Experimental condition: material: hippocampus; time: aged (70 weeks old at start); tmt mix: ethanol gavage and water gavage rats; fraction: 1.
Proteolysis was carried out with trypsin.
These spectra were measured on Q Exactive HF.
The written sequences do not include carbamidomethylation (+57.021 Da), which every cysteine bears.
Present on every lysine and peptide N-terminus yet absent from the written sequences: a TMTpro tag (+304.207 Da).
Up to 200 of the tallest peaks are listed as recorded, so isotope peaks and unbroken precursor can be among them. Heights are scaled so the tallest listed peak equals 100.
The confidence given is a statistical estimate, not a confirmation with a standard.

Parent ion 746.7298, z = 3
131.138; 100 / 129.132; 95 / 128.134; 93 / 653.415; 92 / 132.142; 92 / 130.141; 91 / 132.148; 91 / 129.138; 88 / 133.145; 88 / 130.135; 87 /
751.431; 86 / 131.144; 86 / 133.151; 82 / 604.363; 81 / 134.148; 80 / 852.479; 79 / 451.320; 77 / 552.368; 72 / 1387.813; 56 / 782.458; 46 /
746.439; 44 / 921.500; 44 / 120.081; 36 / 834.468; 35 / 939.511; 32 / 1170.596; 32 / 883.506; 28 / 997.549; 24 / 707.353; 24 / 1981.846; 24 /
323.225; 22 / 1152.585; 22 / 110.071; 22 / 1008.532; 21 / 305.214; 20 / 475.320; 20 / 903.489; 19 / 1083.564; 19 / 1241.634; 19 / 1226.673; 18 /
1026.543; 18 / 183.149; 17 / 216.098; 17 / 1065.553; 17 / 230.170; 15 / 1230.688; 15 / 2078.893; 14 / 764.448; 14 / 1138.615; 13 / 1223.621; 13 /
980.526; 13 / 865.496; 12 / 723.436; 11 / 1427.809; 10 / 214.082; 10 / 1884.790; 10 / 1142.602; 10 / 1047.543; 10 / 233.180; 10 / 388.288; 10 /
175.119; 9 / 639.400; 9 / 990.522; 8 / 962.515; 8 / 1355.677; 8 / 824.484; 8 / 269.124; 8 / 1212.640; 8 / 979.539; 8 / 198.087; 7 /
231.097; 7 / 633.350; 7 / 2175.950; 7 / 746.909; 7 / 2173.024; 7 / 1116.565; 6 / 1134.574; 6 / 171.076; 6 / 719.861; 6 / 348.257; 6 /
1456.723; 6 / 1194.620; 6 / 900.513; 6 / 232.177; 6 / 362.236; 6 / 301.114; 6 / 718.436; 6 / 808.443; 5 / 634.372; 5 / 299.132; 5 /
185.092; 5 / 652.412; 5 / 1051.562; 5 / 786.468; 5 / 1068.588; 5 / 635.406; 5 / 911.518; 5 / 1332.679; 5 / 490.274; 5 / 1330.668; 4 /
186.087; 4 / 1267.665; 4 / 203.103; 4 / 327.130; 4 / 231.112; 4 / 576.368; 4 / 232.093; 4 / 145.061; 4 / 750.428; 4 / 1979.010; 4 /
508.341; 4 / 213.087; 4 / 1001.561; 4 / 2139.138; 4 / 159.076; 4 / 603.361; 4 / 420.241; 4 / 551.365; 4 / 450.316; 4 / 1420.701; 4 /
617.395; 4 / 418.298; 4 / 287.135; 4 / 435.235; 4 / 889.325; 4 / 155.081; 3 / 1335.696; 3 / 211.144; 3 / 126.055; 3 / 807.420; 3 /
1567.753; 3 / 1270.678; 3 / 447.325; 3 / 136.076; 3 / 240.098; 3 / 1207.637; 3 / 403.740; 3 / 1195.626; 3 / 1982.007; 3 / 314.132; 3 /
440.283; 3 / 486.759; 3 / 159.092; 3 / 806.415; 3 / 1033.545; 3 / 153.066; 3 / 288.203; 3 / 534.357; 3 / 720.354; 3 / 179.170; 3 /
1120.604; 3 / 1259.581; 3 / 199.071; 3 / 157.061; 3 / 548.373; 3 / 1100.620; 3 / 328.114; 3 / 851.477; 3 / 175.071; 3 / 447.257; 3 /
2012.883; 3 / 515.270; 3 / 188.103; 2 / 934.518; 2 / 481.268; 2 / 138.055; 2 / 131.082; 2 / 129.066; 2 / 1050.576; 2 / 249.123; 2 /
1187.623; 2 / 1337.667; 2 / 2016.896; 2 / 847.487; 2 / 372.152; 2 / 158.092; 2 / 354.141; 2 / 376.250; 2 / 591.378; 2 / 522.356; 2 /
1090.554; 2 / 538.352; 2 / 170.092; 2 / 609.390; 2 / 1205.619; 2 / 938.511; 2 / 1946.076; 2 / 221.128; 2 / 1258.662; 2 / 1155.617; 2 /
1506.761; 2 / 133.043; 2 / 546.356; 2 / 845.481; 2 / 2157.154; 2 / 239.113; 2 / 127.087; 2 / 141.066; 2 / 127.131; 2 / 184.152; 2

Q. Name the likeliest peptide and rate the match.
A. GLEFTSSGSANTETTK [confident]

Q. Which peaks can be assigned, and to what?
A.
ion	m/z
immonium F	120.081
reporter ion	127.131
reporter ion	128.134
reporter ion	129.132
reporter ion	129.138
reporter ion	130.135
reporter ion	130.141
int(SA-CO)	131.082
reporter ion	131.138
reporter ion	131.144
reporter ion	132.142
reporter ion	132.148
reporter ion	133.145
reporter ion	133.151
reporter ion	134.148
int(SA-H2O)	141.066
int(SG)	145.061
int(SS-H2O)	157.061
int(AN-CO)	158.092
int(SA)	159.076
int(SS)	175.071
int(TT-H2O)	185.092
int(AN)	186.087
int(NT-CO)	188.103
int(NT-H2O)	198.087
int(TT)	203.103
int(TE-H2O)	213.087
int(SSG-H2O)	214.082
int(NT)	216.098
int(FT-CO)	221.128
int(TE)	231.097
int(FT-H2O)	231.112
int(SSG)	232.093
int(FT)	249.123
int(ANT-H2O)	269.124
int(ANT)	287.135
tag ion	305.214
b1	362.236
a2	447.325
y1	451.320
b2	475.320
y6-H2O++	490.274
y2-H2O	534.357
y2	552.368
a3	576.368
b3	604.363
y3-H2O	635.406
y3	653.415
a4	723.436
b4	751.431
y4-H2O	764.448
y4	782.458
a5	824.484
b5-H2O	834.468
b5	852.479
y5-H2O	865.496
y5	883.506
a6	911.518
b6-H2O	921.500
b6	939.511
y6-H2O	979.539
y6-NH3	980.526
y6	997.549
b7-H2O	1008.532
b7	1026.543
y7-H2O	1050.576
y7-NH3	1051.562
b8-H2O	1065.553
y7	1068.588
b8	1083.564
a9	1142.602
b9-H2O	1152.585
y8	1155.617
b9	1170.596
y9-H2O	1194.620
y9-H2O iso1	1195.626
y9	1212.640
b10-H2O	1223.621
b10	1241.634
b11-H2O	1337.667
b11	1355.677
b12	1456.723
b13-H2O	1567.753

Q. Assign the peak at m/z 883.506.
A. The ion at m/z 883.506 is y5, corresponding to the last 5 residues (TETTK), charge 1+.

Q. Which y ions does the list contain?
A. y1, y2, y3, y4, y5, y6, y7, y8 and y9.

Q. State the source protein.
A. Non-selective voltage-gated ion channel VDAC1 (Vdac1, Q9Z2L0), residues 38 to 53.

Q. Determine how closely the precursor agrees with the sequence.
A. The calculated m/z equals 746.7297; accordingly, the error equals +0.1 ppm.